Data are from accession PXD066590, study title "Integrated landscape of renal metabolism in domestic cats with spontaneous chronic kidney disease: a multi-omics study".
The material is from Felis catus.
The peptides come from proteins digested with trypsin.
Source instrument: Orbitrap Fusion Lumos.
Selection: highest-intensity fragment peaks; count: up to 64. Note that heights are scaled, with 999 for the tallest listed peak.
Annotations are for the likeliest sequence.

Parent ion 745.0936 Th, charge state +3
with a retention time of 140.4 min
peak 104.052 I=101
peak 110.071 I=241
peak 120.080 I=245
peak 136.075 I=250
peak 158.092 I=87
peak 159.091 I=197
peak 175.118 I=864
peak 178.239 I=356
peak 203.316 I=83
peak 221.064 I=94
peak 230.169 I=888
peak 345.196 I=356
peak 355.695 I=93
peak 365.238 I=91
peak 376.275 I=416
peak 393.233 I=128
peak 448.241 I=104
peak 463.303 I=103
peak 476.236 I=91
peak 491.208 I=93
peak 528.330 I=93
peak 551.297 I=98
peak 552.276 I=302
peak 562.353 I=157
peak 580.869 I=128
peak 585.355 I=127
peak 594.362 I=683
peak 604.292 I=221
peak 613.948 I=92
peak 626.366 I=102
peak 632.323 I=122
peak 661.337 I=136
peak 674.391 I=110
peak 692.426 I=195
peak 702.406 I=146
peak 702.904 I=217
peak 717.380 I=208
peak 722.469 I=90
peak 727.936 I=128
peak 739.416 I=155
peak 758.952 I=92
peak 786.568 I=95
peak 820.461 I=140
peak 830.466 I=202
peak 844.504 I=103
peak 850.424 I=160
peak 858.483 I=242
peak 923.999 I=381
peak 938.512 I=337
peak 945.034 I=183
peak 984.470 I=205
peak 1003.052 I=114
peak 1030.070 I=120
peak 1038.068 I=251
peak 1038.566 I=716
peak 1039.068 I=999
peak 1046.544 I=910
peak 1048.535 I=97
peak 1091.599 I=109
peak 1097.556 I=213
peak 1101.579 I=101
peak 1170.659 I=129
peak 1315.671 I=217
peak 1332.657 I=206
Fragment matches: y1 = 175.118, y7 = 850.424, y9 = 1046.544, y10^2 = 702.406, y11^2 = 758.952, y15^2 = 945.034, b1 = 345.196, b2 = 476.236, b4 = 604.292, b5 = 717.380, b6 = 830.466, b7^2 = 594.362, b9^2 = 692.426, b10^2 = 727.936, b12^2 = 858.483, b13^2 = 923.999, b15^2 = 1030.070, y1-17 = 158.092, b7-18^2 = 585.355, a2 = 448.241, parent-17^3 = 739.416, immonium M = 104.052, whole tag = 230.169, y10^2 M+1 = 702.904
Match: (+229.16)-DMAGLLK(+229.16)PVAC(+57.02)TMLVR (0.99)
Modifications: a TMT 6/10/11-plex tag on the N-terminus, a TMT 6/10/11-plex tag on K7 and carbamidomethylation on C11
Formula: C92[13C]8H175N23[15N]2O25S3
Share of listed intensity explained: 47%
Bond coverage: 11 of 15
Protein's organism: Felis catus
Residues whose order the peaks leave open: A3-G4, P8-V9, C11-T12, L14-V15